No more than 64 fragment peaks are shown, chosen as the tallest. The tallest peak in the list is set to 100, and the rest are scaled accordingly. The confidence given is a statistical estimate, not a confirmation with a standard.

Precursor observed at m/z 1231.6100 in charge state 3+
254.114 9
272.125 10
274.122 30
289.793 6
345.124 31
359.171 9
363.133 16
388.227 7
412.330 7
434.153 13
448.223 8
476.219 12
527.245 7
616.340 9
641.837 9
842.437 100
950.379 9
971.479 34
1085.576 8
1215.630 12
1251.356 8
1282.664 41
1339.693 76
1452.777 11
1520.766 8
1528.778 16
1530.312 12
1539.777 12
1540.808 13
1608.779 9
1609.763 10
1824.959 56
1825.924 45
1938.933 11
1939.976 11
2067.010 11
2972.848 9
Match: TTC[Carbamidomethyl]LC[Carbamidomethyl]PNFVNTGFIKNPSTSLGPTLEPEEVVNR via the M+1 peak
How sure: high
Competing matches: -
PTMs: carbamidomethylation on C3 and carbamidomethylation on C5 | Calculated monoisotopic mass: 3690.8022 Da | Share of listed intensity explained: 71% | Backbone bonds with an ion: 12 of 32
Labelled peaks:
254.114 9 none
272.125 10 none
274.122 30 int C[Carbamidomethyl]L
289.793 6 none
345.124 31 b3-H2O
359.171 9 int PNF
363.133 16 b3
388.227 7 y3
412.330 7 none
434.153 13 int C[Carbamidomethyl]LC[Carbamidomethyl]
448.223 8 a4
476.219 12 b4
527.245 7 none
616.340 9 y5
641.837 9 y11++
842.437 100 y7
950.379 9 none
971.479 34 y8
1085.576 8 none
1215.630 12 none
1251.356 8 none
1282.664 41 y11
1339.693 76 y12
1452.777 11 y13
1520.766 8 none
1528.778 16 y28++
1530.312 12 none
1539.777 12 y14
1540.808 13 none
1608.779 9 y29++
1609.763 10 none
1824.959 56 y17
1825.924 45 none
1938.933 11 none
1939.976 11 none
2067.010 11 none
2972.848 9 none

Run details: The specimen is from Homo sapiens. Sample conditions: material: lung tissue; clinical group: lung squamous cell carcinoma tumor; method: label-free LC-MS/MS, Q Exactive, basic reversed-phase fractionation; fraction: bRPLC fraction 08. Digestion protease: trypsin. Fragmentation: HCD.